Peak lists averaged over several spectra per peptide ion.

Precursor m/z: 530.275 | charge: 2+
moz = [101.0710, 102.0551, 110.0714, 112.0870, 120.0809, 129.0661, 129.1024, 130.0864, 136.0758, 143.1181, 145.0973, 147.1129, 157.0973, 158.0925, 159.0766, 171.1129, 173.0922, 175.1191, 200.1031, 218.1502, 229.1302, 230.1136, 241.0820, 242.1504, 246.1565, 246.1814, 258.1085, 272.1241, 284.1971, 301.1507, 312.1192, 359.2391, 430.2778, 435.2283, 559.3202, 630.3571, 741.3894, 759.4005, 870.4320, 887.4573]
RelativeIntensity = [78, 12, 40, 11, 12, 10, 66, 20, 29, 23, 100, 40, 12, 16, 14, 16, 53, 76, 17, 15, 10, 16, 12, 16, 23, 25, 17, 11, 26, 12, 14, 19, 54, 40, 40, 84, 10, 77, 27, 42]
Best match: TAQEAEALAR 0.99
PTMs: none
Monoisotopic mass: 1058.5356 Da
Matched intensity: 68%
Cleavages seen: 8 of 9
Source protein: Fatty acid oxidation complex subunit alpha (fadJ, P77399)
Position in protein: 79-88
Peak assignments:
101.0710,Imm-Q
102.0551,Imm-E
112.0870,Imm-R-NH3
145.0973,a2+
158.0925,y1-NH3+
173.0922,b2+
175.1191,y1+
200.1031,internal AQ
229.1302,y2-NH3+
230.1136,internal QE-CO
246.1565,y2+
258.1085,internal QE
272.1241,internal AEA
301.1507,b3+
359.2391,y3+
430.2778,y4+
435.2283,y8-H2O++
559.3202,y5+
630.3571,y6+
741.3894,y7-H2O+
759.4005,y7+
870.4320,y8-NH3+
887.4573,y8+

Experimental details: Taxonomy: Escherichia coli. Dissociation method: HCD.